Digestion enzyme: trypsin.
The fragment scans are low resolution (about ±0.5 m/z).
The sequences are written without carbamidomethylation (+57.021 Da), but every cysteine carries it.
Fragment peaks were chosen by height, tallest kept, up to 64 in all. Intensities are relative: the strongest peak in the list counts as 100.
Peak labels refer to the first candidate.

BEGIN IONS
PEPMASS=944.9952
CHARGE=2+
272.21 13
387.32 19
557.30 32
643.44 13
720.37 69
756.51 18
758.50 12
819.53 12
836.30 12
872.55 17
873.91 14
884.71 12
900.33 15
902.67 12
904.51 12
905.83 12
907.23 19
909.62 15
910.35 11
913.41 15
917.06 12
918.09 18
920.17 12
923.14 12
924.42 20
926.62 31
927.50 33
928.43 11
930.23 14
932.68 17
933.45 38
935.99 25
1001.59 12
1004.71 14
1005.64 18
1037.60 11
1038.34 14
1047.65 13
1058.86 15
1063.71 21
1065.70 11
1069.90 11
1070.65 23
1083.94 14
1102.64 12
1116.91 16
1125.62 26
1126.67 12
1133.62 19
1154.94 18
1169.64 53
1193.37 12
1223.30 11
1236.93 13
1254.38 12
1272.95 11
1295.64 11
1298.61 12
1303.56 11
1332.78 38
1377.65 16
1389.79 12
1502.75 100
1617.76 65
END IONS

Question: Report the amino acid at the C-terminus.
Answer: That is arginine (R).

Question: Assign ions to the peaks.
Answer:
272.21	y2 +PR
387.32	y3 +D
557.30	y5 +GL
720.37	y6 +Y
819.53	y7 +V
1005.64	y9 +DA
1133.62	y10 +Q
1377.65	y12 +MI
643.44	b6
756.51	b7 +I
884.71	b8 +Q
1070.65	b10 +DA
1169.64	b11 +V
1332.78	b12 +Y
1389.79	b13 +G
1502.75	b14 +L
1617.76	b15 +D
872.55	y8-H2O
935.99	precursor-H2O^2

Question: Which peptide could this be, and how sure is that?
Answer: DLLAVMIQDAVYGLDPR
Posterior probability: 0.99
Also possible: nothing close

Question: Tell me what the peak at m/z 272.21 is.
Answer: Ion y2 is the peak at m/z 272.21: the last 2 residues (PR), charge 1+.

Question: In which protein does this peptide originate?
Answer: ER membrane protein complex subunit 1 (CGI_10002987, K1RUM2), residues 147 to 163 (shared; other genes: 2).

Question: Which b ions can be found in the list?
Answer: b6, b7, b8, b10, b11, b12, b13, b14 and b15.